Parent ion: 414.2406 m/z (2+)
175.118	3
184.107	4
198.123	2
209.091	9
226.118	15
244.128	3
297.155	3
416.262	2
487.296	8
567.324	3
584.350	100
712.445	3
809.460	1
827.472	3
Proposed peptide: DKPAQIR
Conf.: very high
Close rivals: none
Modifications: none; Chemical formula: C35H62N12O11; Cleavages seen: 5 of 6; From protein: T-complex protein 1 subunit delta (CCT4, P50991); Residues: 28-34; Species: Homo sapiens; Measured neutral mass: 826.467 Da; Order not shown by the fragments: Q5-I6
Fragment ions:
175.118	3 y1
184.107	4 ?
198.123	2 ?
209.091	9 ?
226.118	15 b2-H2O
244.128	3 b2
297.155	3 internal PAQ
416.262	2 y3
487.296	8 y4
567.324	3 y5-NH3
584.350	100 y5
712.445	3 y6
809.460	1 ?
827.472	3 prec

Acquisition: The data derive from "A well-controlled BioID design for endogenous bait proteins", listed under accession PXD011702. organism=Homo sapiens. Conditions of this sample: strain: HCT116; material: cells; treatment: doxorubicin and biotin; dose: doxorubicin 1 µM; biotin 50 µM; time: 24 h; medium: McCoy's 5A with dialyzed FBS; extract: streptavidin enrichment of biotinylated proteins. The proteins had been digested by trypsin. MS/MS acquired on Q Exactive. Fragment m/z values are singly charged equivalents where a charge could be assigned, and as recorded otherwise.